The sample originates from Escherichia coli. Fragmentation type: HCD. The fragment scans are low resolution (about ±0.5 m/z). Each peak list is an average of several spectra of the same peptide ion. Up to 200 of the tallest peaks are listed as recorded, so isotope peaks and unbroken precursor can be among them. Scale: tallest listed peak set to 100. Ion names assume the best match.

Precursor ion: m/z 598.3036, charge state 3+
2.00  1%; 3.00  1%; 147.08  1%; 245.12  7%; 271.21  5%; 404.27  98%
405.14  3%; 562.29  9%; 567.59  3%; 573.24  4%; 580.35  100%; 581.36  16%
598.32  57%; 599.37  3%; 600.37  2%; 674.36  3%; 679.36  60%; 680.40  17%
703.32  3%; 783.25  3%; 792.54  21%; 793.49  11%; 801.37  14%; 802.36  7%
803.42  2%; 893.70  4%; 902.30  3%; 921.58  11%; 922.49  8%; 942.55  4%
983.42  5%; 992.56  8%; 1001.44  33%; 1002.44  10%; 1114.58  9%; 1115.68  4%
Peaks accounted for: 580.35 = y4 | 679.36 = y5 +V | 792.54 = y6 +L | 921.58 = y7 +E | 992.56 = y8 +A | 245.12 = b2 +DE | 573.24 = b5 +AKE | 801.37 = b7 +EV | 1001.44 = b9 +AE | 1114.58 = b10 +L | 271.21 = y2-NH3 | 562.29 = y4-H2O | 983.42 = b9-H2O | 674.36 = a6 | 581.36 = y4 13C | 680.40 = y5 13C | 793.49 = y6 13C | 802.36 = b7 13C | 922.49 = y7 13C | 1002.44 = b9 13C | 1115.68 = b10 13C
Proposed peptide: DEAKEEVAELVEYLR - secure, 99%
Molecular formula: C78H125N19O29 | Calculated monoisotopic mass: 1791.8891 Da | Intensity explained: 66% | From protein: ATP-dependent zinc metalloprotease FtsH (ftsH, P0AAI3) | Protein positions: 158-172